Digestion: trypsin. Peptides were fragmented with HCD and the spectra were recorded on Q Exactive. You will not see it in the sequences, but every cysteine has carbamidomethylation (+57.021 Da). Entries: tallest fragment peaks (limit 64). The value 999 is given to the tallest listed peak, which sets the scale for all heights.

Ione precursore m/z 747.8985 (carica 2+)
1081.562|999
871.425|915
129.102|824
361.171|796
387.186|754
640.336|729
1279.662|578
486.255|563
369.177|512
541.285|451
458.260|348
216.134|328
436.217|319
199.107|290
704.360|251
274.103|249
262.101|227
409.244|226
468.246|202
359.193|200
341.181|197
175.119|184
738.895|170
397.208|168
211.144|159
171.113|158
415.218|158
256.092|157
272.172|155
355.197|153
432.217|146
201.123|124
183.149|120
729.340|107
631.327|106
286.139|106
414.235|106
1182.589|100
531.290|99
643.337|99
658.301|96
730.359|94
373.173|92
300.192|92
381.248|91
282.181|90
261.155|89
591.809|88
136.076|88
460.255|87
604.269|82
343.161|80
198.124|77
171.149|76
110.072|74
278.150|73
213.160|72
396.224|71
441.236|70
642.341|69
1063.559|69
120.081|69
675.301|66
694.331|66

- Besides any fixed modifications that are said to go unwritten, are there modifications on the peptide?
  No reportable modification.

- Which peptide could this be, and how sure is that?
  - SKPTPLPVAGDQER [secure]

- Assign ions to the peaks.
  internal VA 171.113 | y1 175.119 | internal PL-CO 183.149 | b2-H2O 198.124 | b2-NH3 199.107 | internal PL 211.144 | b2 216.134 | internal VAGD 343.161 | internal LPVA 381.248 | b4-H2O 396.224 | b4-NH3 397.208 | internal PTPL 409.244 | b4 414.235 | y3 432.217 | y8 2+ 436.217 | y10 2+ 541.285 | y11 2+ 591.809 | y5 604.269 | y12-H2O 2+ 631.327 | y12 2+ 640.336 | y6 675.301 | precursor-H2O 2+ 738.895 | y8 871.425 | y10 1081.562 | y12 1279.662

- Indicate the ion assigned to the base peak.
  The ion y10 accounts for m/z 1081.562: the last 10 residues (PLPVAGDQER), charge 1+.

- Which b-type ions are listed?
  b2 and b4.

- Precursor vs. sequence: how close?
  Error -0.9 ppm vs. calculated m/z 747.8992.

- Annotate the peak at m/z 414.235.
  The identity of the m/z 414.235 peak is b4: the first 4 residues (SKPT), charge 1+.